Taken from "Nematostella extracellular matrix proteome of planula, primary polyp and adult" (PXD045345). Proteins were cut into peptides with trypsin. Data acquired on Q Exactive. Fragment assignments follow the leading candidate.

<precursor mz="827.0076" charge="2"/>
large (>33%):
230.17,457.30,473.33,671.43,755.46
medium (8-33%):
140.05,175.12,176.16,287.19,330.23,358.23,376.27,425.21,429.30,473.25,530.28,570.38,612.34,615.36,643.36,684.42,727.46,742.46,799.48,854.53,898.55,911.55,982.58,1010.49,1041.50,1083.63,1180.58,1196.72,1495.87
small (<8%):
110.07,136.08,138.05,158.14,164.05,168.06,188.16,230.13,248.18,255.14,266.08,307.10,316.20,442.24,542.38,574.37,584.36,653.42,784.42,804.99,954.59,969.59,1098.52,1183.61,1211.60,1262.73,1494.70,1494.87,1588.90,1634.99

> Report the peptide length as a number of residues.
Peptide length = 13 residues.

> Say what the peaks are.
y2 473.33; cleaved tag 230.17; y4 671.43; b3 457.30; b6 755.46; b5 684.42; b9 982.58; b2 358.23; y6 799.48; b4 570.38; b7 854.53; b8 911.55; a3 429.30; y1 376.27; a2 330.23; y7 898.55; y9 1083.63; b1 287.19; y5 742.46; y10 1196.72; a6 727.46; y8 969.59; a9 954.59; a4 542.38; y4-H2O 653.42; y3 574.37

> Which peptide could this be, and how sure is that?
[TMT6plex]-GAVINAVGAPTPK[TMT6plex] [99%]

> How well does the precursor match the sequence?
Theoretical m/z = 827.0086, thus error = -1.2 ppm.

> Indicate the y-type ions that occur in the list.
y1, y2, y3, y4, y5, y6, y7, y8, y9 and y10.

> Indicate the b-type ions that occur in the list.
b1, b2, b3, b4, b5, b6, b7, b8 and b9.

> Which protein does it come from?
Ketimine reductase mu-crystallin (NEMVEDRAFT_v1g194939, A7SZA6), residues 215 to 227.